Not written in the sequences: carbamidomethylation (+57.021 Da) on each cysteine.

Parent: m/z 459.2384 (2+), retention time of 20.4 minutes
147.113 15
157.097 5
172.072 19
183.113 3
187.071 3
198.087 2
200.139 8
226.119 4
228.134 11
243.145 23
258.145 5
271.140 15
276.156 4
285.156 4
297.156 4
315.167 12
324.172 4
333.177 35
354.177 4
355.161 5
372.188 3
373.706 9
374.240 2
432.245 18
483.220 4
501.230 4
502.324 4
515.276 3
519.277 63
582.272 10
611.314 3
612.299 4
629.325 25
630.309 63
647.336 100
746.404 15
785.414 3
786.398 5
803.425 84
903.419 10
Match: NGVDTGVQK
Conf.: 75%
Next best: none of these 25%
Precursor neutral mass: 916.462 Da
Marked peaks: 147.113 y1, 157.097 int(GV), 172.072 b2, 200.139 int(VQ-CO), 228.134 int(VQ), 243.145 a3, 258.145 y2-NH3, 271.140 b3, 285.156 int(GVQ), 315.167 y6-H2O++, 324.172 y6++, 373.706 y7++, 374.240 y3, 629.325 y6-H2O, 630.309 y6-NH3, 647.336 y6, 746.404 y7, 785.414 y8-H2O, 786.398 y8-NH3, 803.425 y8

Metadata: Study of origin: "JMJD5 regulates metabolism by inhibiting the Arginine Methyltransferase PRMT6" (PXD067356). Organisms in this study: Homo sapiens and Mus musculus. Conditions of this sample: genotype: JMJD5 wild type. Protease: trypsin. Run on Orbitrap Fusion Lumos, fragmented with HCD.